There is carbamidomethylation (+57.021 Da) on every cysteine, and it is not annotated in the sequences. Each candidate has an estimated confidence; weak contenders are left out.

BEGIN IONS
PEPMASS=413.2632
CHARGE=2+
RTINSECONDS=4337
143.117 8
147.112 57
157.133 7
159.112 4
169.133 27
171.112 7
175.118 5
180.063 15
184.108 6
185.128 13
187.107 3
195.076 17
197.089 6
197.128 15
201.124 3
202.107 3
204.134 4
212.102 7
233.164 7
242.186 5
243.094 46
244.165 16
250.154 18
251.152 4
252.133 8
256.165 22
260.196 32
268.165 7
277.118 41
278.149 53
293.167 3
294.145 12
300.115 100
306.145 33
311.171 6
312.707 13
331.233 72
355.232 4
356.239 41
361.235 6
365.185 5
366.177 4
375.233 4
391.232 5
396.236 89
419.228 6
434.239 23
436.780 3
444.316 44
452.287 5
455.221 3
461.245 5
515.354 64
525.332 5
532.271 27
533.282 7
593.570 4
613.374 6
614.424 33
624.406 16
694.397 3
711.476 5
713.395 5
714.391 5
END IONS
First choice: NPVALALK - very strong, 99%
Elemental formula: C38H68N10O10 | Error: -0.2 ppm | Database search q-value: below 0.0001 | Species: Bdellovibrio bacteriovorus | Observed mass: 824.512 Da
Ion assignments: 147.112 [y1], 184.108 [a2], 195.076 [b2-NH3], 212.102 [b2], 242.186 [y2-H2O], 256.165 [int. ALA], 260.196 [y2], 268.165 [int. PVA], 294.145 [b3-NH3], 311.171 [b3], 331.233 [y3], 355.232 [int. VALA], 356.239 [y7++], 365.185 [b4-NH3], 444.316 [y4], 452.287 [int. PVALA], 515.354 [y5], 614.424 [y6], 711.476 [y7]

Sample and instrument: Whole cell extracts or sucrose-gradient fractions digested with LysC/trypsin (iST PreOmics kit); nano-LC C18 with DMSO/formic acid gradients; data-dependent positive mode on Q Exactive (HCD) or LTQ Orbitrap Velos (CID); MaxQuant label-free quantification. Sample details: organism: Bdellovibrio bacteriovorus; material: cells; extract: whole cell extract; method: Q Exactive, HCD, 120 min gradient. Proteolysis was carried out with trypsin. The fragmentation method was HCD.